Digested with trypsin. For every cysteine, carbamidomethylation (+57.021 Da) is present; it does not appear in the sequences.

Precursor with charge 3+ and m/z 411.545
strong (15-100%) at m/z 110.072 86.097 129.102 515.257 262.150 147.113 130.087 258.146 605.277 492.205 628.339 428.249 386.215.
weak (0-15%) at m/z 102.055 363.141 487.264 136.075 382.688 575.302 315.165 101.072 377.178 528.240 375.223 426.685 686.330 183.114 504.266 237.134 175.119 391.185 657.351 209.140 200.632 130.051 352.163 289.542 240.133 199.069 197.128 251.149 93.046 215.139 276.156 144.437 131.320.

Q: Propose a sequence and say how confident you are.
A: RTQELLDDSR [high, 99%]

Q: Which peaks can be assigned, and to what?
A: 86.097 = Imm-L/I; 101.072 = Imm-Q; 102.055 = Imm-E; 175.119 = y1; 262.150 = y2; 377.178 = y3; 386.215 = b3; 487.264 = a4; 492.205 = y4; 515.257 = b4; 628.339 = b5

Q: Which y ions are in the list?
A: y1, y2, y3 and y4.